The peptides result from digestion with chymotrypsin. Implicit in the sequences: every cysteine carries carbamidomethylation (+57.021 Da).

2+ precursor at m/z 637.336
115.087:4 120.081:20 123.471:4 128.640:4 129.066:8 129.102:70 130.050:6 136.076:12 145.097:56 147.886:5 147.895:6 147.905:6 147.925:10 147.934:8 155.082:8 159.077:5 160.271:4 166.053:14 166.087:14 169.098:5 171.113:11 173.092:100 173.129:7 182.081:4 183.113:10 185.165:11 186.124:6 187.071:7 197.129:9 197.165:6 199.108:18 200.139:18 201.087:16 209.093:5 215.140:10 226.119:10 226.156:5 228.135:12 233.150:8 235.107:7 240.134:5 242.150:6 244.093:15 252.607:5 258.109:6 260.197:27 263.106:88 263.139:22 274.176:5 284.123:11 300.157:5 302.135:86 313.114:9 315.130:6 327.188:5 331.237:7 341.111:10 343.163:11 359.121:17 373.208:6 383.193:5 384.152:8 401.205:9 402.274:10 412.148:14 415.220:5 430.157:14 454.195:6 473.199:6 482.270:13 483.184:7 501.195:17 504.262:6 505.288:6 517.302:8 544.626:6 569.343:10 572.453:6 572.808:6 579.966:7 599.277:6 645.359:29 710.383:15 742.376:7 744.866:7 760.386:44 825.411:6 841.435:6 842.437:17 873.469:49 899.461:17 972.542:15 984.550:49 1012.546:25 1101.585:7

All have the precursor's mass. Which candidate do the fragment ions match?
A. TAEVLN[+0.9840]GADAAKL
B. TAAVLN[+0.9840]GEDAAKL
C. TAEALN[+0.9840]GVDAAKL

(A)

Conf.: high, 99%
What each peak is:
145.097 a2
155.082 b2-H2O
173.092 b2
244.093 internal N[+0.9840]GA
258.109 internal ADA
260.197 y2
284.123 b3-H2O
300.157 internal AEV
302.135 b3
315.130 internal GADA
331.237 y3
359.121 internal N[+0.9840]GAD
373.208 a4
383.193 b4-H2O
401.205 b4
402.274 y4
517.302 y5
645.359 y7
742.376 y8-H2O
760.386 y8
873.469 y9
972.542 y10
1101.585 y11